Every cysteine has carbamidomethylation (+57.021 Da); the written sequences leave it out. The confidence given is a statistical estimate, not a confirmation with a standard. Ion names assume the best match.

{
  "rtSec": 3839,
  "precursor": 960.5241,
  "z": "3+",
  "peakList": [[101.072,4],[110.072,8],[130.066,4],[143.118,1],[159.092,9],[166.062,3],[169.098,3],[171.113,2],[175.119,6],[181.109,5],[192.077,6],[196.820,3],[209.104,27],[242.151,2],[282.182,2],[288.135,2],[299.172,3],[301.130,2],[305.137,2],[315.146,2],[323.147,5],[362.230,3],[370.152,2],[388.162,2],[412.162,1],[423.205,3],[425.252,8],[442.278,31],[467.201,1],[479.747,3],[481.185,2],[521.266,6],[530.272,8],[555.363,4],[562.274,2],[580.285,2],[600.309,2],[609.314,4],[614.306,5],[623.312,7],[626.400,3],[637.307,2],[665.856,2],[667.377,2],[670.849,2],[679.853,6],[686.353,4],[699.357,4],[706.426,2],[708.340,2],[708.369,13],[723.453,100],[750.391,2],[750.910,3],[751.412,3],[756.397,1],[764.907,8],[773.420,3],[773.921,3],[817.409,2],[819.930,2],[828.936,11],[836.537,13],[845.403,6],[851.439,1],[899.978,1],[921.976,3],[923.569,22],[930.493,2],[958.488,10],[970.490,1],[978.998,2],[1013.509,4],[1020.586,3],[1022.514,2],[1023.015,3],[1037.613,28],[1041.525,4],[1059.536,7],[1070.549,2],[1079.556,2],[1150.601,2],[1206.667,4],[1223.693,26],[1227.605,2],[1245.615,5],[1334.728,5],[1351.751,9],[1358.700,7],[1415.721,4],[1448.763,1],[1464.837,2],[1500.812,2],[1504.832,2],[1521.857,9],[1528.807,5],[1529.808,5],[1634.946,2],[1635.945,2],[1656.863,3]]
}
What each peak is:
* 175.119 = y1+ +R
* 442.278 = y4+ +PGI
* 555.363 = y5+ +L
* 626.400 = y6+ +A
* 723.453 = y7+ +P
* 362.230 = y7++
* 836.537 = y8+ +L
* 923.569 = y9+ +S
* 1037.613 = y10+ +N
* 1223.693 = y11+ +W
* 1351.751 = y12+ +Q
* 1464.837 = y13+ +L
* 1521.857 = y14+ +G
* 1634.946 = y15+ +L
* 209.104 = b2+ +AH
* 323.147 = b3+ +N
* 467.201 = b5+ +GS
* 580.285 = b6+ +L
* 708.340 = b7+ +Q
* 845.403 = b8+ +H
* 423.205 = b8++
* 958.488 = b9+ +L
* 479.747 = b9++
* 1059.536 = b10+ +T
* 530.272 = b10++
* 1245.615 = b11+ +W
* 623.312 = b11++
* 1358.700 = b12+ +L
* 679.853 = b12++
* 1415.721 = b13+ +G
* 708.369 = b13++
* 1528.807 = b14+ +L
* 764.907 = b14++
* 1656.863 = b15+ +Q
* 828.936 = b15++
* 921.976 = b16++ +W
* 978.998 = b17++ +N
* 1022.514 = b18++ +S
* 425.252 = y4-NH3+
* 706.426 = y7-NH3+
* 1020.586 = y10-NH3+
* 1206.667 = y11-NH3+
* 1334.728 = y12-NH3+
* 667.377 = y12-H2O++
* 1504.832 = y14-NH3+
* 305.137 = b3-H2O+
* 562.274 = b6-H2O+
* 1041.525 = b10-H2O+
* 521.266 = b10-H2O++
* 1227.605 = b11-H2O+
* 614.306 = b11-H2O++
* 670.849 = b12-H2O++
* 699.357 = b13-H2O++
* 756.397 = b14-NH3++
* 819.930 = b15-H2O++
* 970.490 = b17-NH3++
* 1013.509 = b18-H2O++
* 1070.549 = b19-NH3++
* 181.109 = a2+
* 817.409 = a8+
* 930.493 = a9+
* 1500.812 = a14+
* 143.118 = LG-CO internal
* 169.098 = PA internal
* 171.113 = LG internal
* 242.151 = LQ internal
* 282.182 = LPA internal
* 288.135 = TW internal
* 299.172 = GLQ internal
* 301.130 = WN internal
* 315.146 = QW internal
* 370.152 = WNS-H2O internal
* 388.162 = WNS internal
* 101.072 = Imm-Q
* 110.072 = Imm-H
* 159.092 = Imm-W
* 1023.015 = b18++ M+1
* 1529.808 = b14+ M+1
* 1635.945 = y15+ M+1
Best match: AHNGSLQHLTWLGLQWNSLPALPGIR
Posterior probability: 99%
Molecular formula: C132H203N39O34 | Calculated monoisotopic mass: 2878.5355 Da | Explained intensity: 91% | Bond coverage: 21 of 25 | Neutral mass: 2878.550 Da | Order not shown by the fragments: A1-H2, G4-S5, P23-I25

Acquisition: The origin of the sample is Homo sapiens. Recorded for this sample: strain: HEK293; material: cells; fraction: 14. Ions fragmented via HCD.